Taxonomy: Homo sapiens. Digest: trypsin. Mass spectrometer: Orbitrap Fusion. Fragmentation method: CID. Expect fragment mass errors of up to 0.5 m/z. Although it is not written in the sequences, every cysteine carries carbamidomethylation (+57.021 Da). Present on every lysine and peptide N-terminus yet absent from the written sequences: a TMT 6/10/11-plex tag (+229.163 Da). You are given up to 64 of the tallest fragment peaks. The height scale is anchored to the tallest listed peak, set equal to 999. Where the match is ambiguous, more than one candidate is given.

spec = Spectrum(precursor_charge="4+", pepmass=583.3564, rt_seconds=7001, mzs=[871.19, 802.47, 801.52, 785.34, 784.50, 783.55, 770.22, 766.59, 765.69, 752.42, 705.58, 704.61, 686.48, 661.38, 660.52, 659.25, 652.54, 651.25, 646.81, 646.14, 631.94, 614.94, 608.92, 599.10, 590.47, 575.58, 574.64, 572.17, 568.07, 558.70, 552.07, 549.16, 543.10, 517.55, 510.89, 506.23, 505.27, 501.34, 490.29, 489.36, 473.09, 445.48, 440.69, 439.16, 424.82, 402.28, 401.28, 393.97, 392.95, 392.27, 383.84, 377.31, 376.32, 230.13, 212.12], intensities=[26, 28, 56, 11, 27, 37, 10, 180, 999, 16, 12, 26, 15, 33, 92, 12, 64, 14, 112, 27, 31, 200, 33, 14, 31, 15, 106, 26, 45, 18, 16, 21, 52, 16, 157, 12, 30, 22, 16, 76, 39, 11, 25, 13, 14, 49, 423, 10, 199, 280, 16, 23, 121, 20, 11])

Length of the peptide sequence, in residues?
Its length is 15 residues.

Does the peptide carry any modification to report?
Modifications to report: none.

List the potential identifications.
KDFIATQGPLPNTLK
Reliability: confident, 99%

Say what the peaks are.
y1: 376.32
y1+i: 377.31
y5(2+): 401.28
y2: 489.36
y2+i: 490.29
b6(2+): 568.07
y3: 590.47
b7(2+): 631.94
b8(2+): 660.52
y4: 704.61
y4+i: 705.58
b10(2+): 765.69
y5-H2O: 783.55
y5: 801.52
y5+i: 802.47
b12(2+): 871.19